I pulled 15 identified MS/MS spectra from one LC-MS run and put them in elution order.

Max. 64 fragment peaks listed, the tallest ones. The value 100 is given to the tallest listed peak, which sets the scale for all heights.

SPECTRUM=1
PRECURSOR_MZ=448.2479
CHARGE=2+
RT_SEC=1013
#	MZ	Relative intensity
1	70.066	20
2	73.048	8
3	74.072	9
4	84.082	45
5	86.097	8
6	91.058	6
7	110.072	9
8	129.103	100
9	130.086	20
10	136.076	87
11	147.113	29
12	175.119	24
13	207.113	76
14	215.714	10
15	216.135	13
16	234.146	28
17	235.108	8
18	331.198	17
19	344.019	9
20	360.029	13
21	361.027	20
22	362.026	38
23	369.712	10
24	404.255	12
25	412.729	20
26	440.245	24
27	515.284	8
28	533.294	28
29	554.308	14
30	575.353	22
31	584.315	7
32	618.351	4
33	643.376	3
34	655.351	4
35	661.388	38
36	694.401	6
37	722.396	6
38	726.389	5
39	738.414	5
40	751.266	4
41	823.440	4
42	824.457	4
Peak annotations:
  84.082 K-NH3 immonium
  129.103 y1-H2O
  130.086 y1-NH3
  136.076 Y immonium
  147.113 y1
  207.113 a2
  216.135 y2-H2O
  234.146 y2
  235.108 b2
  331.198 y6^2
  404.255 y4
  412.729 y7^2
  515.284 y5-H2O
  533.294 y5
  643.376 y6-H2O
  661.388 y6
  824.457 y7
Top hit: AYKEAVSK
Confidence: 0.99
Close rivals: none in contention
Mods: none
Precursor mass error: +0.2 ppm
Organism: Mus musculus

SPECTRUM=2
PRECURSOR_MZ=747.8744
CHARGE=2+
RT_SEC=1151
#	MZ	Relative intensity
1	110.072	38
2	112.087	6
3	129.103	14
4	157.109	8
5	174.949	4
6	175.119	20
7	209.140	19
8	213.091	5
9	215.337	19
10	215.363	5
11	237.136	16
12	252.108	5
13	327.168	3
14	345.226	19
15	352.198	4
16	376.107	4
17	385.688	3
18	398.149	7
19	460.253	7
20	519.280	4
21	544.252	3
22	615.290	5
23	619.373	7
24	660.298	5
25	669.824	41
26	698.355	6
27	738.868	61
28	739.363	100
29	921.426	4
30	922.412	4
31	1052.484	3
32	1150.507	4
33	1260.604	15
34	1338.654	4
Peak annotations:
  112.087 R-NH3 immonium
  157.109 y1-H2O
  175.119 y1
  345.226 y3
  460.253 y4
  615.290 b5
  669.824 y11^2
  738.868 p-H2O^2
  739.363 p-NH3^2
  1150.507 b9
  1338.654 y11
Top hit: RQSNETYRDAVR
Confidence: 0.90
Close rivals: none in contention
Mods: none
Precursor mass error: +0.5 ppm
Organism: Mus musculus

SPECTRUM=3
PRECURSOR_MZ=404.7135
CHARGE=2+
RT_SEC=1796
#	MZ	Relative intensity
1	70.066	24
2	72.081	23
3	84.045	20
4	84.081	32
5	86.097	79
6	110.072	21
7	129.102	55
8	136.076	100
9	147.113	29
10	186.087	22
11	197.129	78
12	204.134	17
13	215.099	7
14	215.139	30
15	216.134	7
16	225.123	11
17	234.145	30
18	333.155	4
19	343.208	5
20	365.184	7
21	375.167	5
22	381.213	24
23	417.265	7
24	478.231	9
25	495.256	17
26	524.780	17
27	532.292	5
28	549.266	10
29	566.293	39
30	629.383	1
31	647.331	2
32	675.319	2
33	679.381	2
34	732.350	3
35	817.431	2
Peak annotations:
  84.045 E-H2O immonium
  84.081 K-NH3 immonium
  86.097 L/I immonium
  129.102 y1-H2O
  147.113 y1
  215.139 a2
  216.134 y2-H2O
  225.123 b2-H2O
  234.145 y2
  333.155 int. ANF
  381.213 y3
  478.231 y4-NH3
  495.256 y4
  549.266 y5-NH3
  566.293 y5
  679.381 y6
Top hit: ELANFSK
Confidence: 0.99
Close rivals: none in contention
Mods: none
Precursor mass error: -0.3 ppm
Organism: Mus musculus

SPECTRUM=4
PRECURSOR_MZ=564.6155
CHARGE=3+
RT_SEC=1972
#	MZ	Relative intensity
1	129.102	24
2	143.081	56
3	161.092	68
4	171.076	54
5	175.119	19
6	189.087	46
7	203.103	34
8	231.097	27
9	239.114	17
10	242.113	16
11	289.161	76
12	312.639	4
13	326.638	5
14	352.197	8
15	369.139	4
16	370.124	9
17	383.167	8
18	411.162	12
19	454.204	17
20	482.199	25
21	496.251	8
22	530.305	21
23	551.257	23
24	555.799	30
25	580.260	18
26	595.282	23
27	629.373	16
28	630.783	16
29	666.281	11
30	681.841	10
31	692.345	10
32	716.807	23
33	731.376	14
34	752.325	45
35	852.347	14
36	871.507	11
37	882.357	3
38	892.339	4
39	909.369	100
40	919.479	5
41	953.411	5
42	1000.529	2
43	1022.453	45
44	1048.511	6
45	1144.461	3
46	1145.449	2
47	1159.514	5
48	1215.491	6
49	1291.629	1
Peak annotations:
  129.102 y1-H2O
  203.103 a2
  231.097 b2
  681.841 y12^2
  692.345 y6
  731.376 y13^2
  919.479 y8
  1048.511 y9
  1291.629 y11
Top hit: TEVADKENIESTVEK
Confidence: 0.90
Close rivals: none in contention
Mods: none
Precursor mass error: -0.9 ppm
Organism: Mus musculus

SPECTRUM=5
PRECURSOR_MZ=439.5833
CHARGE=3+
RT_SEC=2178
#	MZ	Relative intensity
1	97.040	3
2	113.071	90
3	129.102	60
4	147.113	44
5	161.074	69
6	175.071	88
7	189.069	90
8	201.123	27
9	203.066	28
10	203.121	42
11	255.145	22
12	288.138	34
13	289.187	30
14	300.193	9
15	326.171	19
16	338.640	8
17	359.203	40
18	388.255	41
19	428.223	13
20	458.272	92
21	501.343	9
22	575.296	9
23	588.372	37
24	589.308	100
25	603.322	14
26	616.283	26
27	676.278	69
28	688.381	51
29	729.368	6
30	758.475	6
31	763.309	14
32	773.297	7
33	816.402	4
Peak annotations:
  129.102 y1-H2O
  147.113 y1
  201.123 y2-NH3
  289.187 y3
  300.193 int. SIV
  388.255 y4
  428.223 b4
  501.343 y5
  588.372 y6
  616.283 b6
  729.368 b7
  758.475 y8
  816.402 b8
Top hit: KQNGMGLSIVAAK
Confidence: 0.99
Close rivals: none in contention
Mods: none
Precursor mass error: -0.1 ppm
Organism: Mus musculus

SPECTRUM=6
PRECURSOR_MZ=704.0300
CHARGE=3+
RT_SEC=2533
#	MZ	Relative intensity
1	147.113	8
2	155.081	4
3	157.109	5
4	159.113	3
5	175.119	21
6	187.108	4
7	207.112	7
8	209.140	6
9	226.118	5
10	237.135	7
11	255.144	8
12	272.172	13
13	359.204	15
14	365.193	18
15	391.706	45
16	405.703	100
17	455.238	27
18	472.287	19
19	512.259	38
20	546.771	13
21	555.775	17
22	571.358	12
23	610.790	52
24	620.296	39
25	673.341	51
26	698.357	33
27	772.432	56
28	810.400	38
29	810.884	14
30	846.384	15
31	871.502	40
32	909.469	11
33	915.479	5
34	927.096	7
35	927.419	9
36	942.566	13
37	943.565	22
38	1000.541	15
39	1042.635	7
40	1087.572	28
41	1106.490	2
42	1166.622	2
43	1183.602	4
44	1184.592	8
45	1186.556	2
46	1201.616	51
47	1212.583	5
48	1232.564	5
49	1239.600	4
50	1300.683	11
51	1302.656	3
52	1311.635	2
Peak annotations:
  155.081 int. PG
  157.109 y1-H2O
  159.113 int. SV-CO
  175.119 y1
  187.108 int. SV
  237.135 b2-NH3
  255.144 y2-NH3
  272.172 y2
  359.204 y3
  405.703 b7^2
  455.238 b8^2
  472.287 y4
  512.259 b9^2
  546.771 b10-H2O^2
  555.775 b10^2
  571.358 y5
  620.296 b11^2
  673.341 b6
  698.357 p-NH3^3
  772.432 y7
  810.400 b7
  871.502 y8
  909.469 b8
  1000.541 y9
  1087.572 y10
  1183.602 y11-H2O
  1184.592 y11-NH3
  1201.616 y11
  1300.683 y12
Top hit: RPGQSFHVNSEVNSVLSPR
Confidence: 0.99
Close rivals: none in contention
Mods: none
Precursor mass error: -1.6 ppm
Organism: Mus musculus

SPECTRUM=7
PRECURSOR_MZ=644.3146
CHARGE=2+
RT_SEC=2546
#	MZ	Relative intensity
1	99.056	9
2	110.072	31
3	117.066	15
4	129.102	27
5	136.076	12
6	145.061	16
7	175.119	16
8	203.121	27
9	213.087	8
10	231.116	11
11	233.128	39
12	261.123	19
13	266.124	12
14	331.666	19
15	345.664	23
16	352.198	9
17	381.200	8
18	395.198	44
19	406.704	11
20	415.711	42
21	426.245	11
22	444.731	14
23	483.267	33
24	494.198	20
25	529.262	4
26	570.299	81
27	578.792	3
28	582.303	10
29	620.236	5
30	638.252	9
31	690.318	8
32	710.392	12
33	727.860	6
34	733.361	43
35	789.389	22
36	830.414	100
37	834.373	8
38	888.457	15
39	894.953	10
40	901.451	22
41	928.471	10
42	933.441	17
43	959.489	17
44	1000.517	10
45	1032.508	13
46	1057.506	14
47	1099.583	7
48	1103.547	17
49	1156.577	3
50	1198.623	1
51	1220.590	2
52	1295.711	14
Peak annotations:
  136.076 Y immonium
  175.119 y1
  203.121 a2
  231.116 b2
  529.262 y8^2
  578.792 y9^2
  582.303 y4
  710.392 y5
  928.471 y7
  1057.506 y8
  1156.577 y9
Top hit: MVESMKYPFR
Confidence: 0.90
Close rivals: none in contention
Mods: none
Precursor mass error: -0.4 ppm
Organism: Mus musculus
Likely also present: GSPDGSHPVVVAPYSGGPPR, 3+, precursor 644.99. Ions: b2 145.061, y4 426.245, y5 483.267, y6 570.299, b7 638.252, y7 733.361, y8 830.414, b9 834.373, y9 901.451, b10 933.441, y10 1000.517, b11 1032.508, y11 1099.583, b12 1103.547, y13 1295.711

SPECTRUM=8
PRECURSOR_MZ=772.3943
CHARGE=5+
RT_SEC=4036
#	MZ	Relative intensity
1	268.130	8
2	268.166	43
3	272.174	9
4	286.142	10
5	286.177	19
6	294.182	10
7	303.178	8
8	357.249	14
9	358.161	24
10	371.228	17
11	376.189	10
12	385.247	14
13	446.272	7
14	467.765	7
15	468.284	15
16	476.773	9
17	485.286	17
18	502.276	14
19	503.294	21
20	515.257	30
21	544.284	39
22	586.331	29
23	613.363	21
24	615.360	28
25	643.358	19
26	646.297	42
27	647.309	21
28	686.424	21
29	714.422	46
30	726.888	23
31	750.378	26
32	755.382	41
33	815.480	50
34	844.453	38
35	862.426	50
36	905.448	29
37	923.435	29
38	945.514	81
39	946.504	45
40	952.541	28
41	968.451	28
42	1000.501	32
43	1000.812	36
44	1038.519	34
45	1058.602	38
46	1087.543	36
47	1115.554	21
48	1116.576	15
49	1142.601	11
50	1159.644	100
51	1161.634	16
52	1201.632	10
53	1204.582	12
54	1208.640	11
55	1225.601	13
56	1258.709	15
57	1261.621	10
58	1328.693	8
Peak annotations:
  303.178 y2
  371.228 b3
  467.765 y8-H2O^2
  476.773 y8^2
  502.276 y4
  615.360 y5
  714.422 y6
  726.888 y12^2
  815.480 y7
  952.541 y8
  1000.501 y25^3
  1201.632 b10
  1208.640 y10
Top hit: LKEDLFLVDQHAADEKYNFEMLQQHTVLQAQR
Confidence: 0.90
Close rivals: none in contention
Mods: none
Precursor mass error: +3.7 ppm
Organism: Mus musculus

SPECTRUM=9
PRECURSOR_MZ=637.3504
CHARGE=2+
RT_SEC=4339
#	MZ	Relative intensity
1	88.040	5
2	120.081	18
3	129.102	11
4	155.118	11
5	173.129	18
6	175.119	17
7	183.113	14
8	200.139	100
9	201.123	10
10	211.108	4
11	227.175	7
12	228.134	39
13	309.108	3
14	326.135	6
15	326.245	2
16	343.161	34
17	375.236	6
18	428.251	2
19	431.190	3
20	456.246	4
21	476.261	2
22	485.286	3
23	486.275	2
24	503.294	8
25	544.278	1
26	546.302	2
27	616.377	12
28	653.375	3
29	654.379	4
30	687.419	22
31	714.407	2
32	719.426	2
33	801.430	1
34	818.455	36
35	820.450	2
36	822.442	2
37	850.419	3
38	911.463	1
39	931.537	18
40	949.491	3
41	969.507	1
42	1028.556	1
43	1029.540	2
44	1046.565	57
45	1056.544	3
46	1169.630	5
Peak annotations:
  88.040 D immonium
  173.129 int. SI-CO
  175.119 y1
  183.113 int. SI-H2O
  200.139 a2
  201.123 int. SI
  211.108 b2-NH3
  228.134 b2
  326.135 b3-NH3
  343.161 b3
  375.236 y3
  428.251 a4
  456.246 b4
  485.286 y4-H2O
  503.294 y4
  616.377 y5
  687.419 y6
  801.430 y7-NH3
  818.455 y7
  931.537 y8
  1028.556 y9-H2O
  1029.540 y9-NH3
  1046.565 y9
Top hit: NIDIMALQSIR
Confidence: 0.99
Close rivals: none in contention
Mods: none
Precursor mass error: +0.2 ppm
Organism: Mus musculus

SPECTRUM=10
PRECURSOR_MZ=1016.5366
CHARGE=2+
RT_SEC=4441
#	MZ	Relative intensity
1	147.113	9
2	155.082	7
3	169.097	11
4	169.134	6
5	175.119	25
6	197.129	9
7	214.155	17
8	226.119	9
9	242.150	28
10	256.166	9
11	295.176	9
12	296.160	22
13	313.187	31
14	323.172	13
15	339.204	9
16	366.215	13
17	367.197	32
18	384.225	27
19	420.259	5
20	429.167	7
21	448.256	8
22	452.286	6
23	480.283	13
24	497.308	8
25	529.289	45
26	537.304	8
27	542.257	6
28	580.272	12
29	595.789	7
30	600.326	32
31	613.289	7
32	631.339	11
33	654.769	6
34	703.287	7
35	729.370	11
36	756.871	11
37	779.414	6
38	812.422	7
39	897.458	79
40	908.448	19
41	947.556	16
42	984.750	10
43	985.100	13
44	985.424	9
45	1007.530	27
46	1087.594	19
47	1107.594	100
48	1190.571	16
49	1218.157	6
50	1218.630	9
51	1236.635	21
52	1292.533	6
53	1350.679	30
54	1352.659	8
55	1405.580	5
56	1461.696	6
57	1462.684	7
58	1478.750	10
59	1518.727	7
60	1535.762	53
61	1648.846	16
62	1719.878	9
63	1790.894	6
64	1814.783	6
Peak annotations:
  169.097 int. PA
  175.119 y1
  214.155 a2
  242.150 b2
  256.166 int. LAA
  295.176 b3-H2O
  296.160 b3-NH3
  313.187 b3
  366.215 b4-H2O
  367.197 b4-NH3
  384.225 b4
  480.283 b5-NH3
  497.308 b5
  529.289 y4
  537.304 b6-NH3
  600.326 y5
  729.370 y6
  897.458 y8
  908.448 b9-NH3
  1007.530 p-H2O^2
  1107.594 y10
  1218.630 y11-H2O
  1236.635 y11
  1350.679 y12
  1478.750 y13
  1518.727 y14-NH3
  1535.762 y14
  1648.846 y15
  1719.878 y16
Top hit: QLAALGQNEPLPAEAPWAR
Confidence: 0.99
Close rivals: none in contention
Mods: none
Precursor mass error: +2.4 ppm
Organism: Mus musculus

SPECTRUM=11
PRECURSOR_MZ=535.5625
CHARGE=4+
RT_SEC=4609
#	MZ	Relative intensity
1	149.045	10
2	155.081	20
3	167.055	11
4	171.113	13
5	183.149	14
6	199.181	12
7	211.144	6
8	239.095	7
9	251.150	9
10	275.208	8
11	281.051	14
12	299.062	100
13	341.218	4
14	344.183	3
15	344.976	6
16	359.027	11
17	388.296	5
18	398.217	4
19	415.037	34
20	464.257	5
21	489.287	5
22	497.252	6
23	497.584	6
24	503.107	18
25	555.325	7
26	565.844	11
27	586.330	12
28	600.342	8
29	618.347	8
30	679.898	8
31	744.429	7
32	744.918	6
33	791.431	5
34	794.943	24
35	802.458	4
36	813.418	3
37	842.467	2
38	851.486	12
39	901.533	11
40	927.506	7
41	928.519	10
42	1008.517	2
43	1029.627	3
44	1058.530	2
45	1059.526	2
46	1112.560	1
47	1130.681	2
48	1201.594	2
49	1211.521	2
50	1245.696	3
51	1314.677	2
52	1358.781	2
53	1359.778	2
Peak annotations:
  171.113 b2
  275.208 y2
  341.218 b4
  344.183 int. LTE
  388.296 y3
  565.844 y10^2
  600.342 y16^3
  679.898 y12^2
  744.429 y13^2
  794.943 y14^2
  842.467 y15-H2O^2
  851.486 y15^2
  901.533 y8
  928.519 y17^2
  1029.627 y9
  1130.681 y10
  1245.696 y11
  1358.781 y12
  1359.778 y12 13C
Top hit: GLIGPLTELDTKDVDALLKK
Confidence: 0.99
Close rivals: none in contention
Mods: none
Precursor mass error: +0.5 ppm
Organism: Mus musculus

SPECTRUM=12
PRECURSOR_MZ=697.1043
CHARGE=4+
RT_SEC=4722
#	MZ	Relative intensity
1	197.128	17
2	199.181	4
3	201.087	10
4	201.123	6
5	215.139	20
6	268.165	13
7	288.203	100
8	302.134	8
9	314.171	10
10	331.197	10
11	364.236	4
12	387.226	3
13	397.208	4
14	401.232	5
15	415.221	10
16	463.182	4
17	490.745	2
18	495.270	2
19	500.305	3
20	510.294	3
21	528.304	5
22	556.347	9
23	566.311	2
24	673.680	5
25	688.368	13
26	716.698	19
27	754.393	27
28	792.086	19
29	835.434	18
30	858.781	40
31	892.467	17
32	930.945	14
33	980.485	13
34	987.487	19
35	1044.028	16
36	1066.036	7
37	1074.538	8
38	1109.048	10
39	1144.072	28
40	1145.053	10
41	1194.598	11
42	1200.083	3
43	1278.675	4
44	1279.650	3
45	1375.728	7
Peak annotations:
  199.181 a2
  314.171 y3-NH3
  331.197 y3
  364.236 b3
  490.745 b9^2
  495.270 b4
  556.347 y5
  566.311 b5
  688.368 y12^2
  980.485 b9
  1278.675 y11
  1375.728 y12
Top hit: ILHMAEGIDIGEMPSYDLMLPKPSK
Confidence: 0.90
Close rivals: none in contention
Mods: none
Precursor mass error: -0.7 ppm
Organism: Mus musculus

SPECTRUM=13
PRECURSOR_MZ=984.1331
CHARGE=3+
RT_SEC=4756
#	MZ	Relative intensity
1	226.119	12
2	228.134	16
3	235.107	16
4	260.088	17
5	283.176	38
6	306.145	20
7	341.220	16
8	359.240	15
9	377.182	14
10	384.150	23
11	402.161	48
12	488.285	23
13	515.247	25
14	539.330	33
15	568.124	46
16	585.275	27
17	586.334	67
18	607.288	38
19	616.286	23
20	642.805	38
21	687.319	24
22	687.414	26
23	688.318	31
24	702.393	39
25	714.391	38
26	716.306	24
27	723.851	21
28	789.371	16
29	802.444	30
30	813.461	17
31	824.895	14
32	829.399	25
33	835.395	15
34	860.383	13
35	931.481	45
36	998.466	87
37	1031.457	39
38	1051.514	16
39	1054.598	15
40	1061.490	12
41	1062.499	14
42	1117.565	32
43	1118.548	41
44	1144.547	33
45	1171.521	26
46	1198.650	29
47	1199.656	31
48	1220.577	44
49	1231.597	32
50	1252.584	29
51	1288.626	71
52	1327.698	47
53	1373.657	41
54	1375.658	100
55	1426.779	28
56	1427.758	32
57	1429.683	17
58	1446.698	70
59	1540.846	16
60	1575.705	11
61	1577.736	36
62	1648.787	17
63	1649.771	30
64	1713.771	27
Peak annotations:
  235.107 b2
  306.145 b3
  359.240 y3
  377.182 b4
  488.285 y4
  585.275 b6
  607.288 b12-H2O^2
  616.286 b12^2
  642.805 b13-H2O^2
  687.319 b14^2
  687.414 y6
  688.318 a7
  716.306 b7
  723.851 y13^2
  789.371 y14^2
  802.444 y7
  824.895 y15^2
  829.399 b8
  860.383 b18^2
  931.481 y8
  1031.457 b10
  1061.490 y20^2
  1117.565 y9
  1144.547 b11
  1231.597 b12
  1288.626 y11
  1373.657 b14
  1375.658 y12
  1429.683 y13-NH3
  1446.698 y13
  1575.705 b16
  1577.736 y14
  1648.787 y15
Top hit: YAAAAHMLSDISAAMASGNWEDAKELAR
Confidence: 0.99
Close rivals: none in contention
Mods: none
Precursor mass error: +0.9 ppm
Organism: Mus musculus

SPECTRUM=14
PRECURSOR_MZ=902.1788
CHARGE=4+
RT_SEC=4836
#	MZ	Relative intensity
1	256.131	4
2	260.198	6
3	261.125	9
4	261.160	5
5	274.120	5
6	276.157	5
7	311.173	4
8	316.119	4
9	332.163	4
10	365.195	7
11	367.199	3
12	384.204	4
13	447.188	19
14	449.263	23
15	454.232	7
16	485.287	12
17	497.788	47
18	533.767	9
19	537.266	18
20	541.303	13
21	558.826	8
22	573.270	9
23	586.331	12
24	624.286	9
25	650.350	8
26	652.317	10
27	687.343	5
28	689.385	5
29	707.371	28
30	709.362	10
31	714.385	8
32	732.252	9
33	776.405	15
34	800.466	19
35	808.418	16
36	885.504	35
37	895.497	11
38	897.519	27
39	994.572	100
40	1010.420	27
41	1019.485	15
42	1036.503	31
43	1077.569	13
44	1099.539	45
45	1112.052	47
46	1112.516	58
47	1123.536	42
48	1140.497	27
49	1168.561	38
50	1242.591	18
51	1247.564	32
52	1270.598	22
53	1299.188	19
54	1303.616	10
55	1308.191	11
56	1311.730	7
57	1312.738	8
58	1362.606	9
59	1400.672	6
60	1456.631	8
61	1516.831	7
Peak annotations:
  276.157 y2
  537.266 y4
  650.350 y5
  707.371 y6
  732.252 b6
  808.418 y7
  1019.485 y10-NH3
  1036.503 y10
  1123.536 y11
  1168.561 b20^2
  1270.598 y12
Top hit: ADEDDWSKPLPPSERLEQELFSGGNTGINFEK
Confidence: 0.90
Close rivals: none in contention
Mods: none
Precursor mass error: -2.7 ppm
Organism: Mus musculus

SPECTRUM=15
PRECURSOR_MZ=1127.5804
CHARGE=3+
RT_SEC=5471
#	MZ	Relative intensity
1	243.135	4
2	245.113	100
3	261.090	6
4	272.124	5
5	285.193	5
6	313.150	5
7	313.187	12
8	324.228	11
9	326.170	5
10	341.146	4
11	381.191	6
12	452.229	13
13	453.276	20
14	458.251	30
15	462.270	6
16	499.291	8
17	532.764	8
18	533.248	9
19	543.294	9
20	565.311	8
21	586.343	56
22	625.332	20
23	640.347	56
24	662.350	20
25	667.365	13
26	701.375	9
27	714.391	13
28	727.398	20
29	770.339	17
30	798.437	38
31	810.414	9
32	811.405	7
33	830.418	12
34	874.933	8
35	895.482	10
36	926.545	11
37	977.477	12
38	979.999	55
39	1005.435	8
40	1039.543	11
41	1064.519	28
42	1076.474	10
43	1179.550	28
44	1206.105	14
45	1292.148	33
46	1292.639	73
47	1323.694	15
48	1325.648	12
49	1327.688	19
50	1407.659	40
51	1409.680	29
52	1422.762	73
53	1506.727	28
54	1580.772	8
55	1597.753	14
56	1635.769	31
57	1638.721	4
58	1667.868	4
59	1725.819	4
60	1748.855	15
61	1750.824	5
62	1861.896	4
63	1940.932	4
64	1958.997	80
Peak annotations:
  243.135 int. LE
  272.124 int. GVD
  285.193 b3
  313.150 int. APGS
  324.228 int. PLL
  341.146 int. DAPG
  458.251 y3
  499.291 b5
  532.764 y8^2
  586.343 y4
  625.332 b13-NH3^2
  662.350 b14^2
  667.365 int. PLLEVD
  701.375 y5
  727.398 b7
  798.437 b8
  830.418 y6
  874.933 y14^2
  895.482 b9
  979.999 y16^2
  1039.543 b11
  1064.519 y8
  1179.550 y9
  1292.639 y10
  1323.694 b14
  1327.688 y24^2
  1407.659 y11
  1422.762 b15
  1506.727 y12
  1635.769 y13
  1748.855 y14
  1958.997 y16
Top hit: VKGVDLDAPGSINGVPLLEVDLDSFEDKPWR
Confidence: 0.99
Close rivals: none in contention
Mods: none
Precursor mass error: -3.1 ppm
Organism: Mus musculus

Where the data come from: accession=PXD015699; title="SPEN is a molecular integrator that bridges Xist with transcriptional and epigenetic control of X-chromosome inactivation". The sample was sourced from Mus musculus. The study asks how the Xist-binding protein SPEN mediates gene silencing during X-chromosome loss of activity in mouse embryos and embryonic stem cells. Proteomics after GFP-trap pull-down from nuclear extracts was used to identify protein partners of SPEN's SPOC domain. Experimental condition: material: nuclear extract; extract: GFP-trap immunoprecipitate. Proteolysis: trypsin. Which instrument and fragmentation? Q Exactive HF-X and HCD.